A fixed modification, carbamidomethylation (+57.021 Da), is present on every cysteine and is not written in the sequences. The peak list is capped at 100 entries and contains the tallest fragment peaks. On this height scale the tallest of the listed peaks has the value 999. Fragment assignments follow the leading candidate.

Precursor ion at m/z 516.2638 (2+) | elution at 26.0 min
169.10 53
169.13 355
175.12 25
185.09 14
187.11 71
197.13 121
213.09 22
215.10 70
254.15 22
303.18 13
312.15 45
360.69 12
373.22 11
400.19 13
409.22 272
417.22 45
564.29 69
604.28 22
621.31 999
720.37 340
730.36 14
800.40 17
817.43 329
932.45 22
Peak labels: 175.12 is y1 +R | 303.18 is y2 +Q | 417.22 is y3 +N | 564.29 is y4 +F | 621.31 is y5 +G | 720.37 is y6 +V | 360.69 is y6^2+ | 817.43 is y7 +P | 409.22 is y7^2+ | 932.45 is y8 +D | 215.10 is b2 +VD | 312.15 is b3 +P | 400.19 is y3-NH3 | 604.28 is y5-NH3 | 800.40 is y7-NH3 | 187.11 is a2 | 169.13 is int(PV-CO) | 185.09 is int(DP-CO) | 197.13 is int(PV) | 213.09 is int(DP) | 254.15 is int(PVG)
Proposed peptide: VDPVGFNQR [0.99]
PTMs: none
Chemical formula: C45H70N14O14
Theoretical neutral mass: 1030.5196 Da
Error: -6.3 ppm
Matched intensity: 97%
Cleavages seen: 8 of 8
From protein: SnoaL-like domain-containing protein (Fjoh_2819, A5FG28)
Location: 64-72
Taxon: Flavobacterium johnsoniae
Stretches of unproven order: none

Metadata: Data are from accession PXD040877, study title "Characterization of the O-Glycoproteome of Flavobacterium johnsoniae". Taxon: Flavobacterium johnsoniae UW101. The sample: strain: UW101; material: soluble fraction; extract: SDS-PAGE gel bands, trypsin digest. Proteins were proteolysed with trypsin. Measured on Orbitrap Fusion Lumos.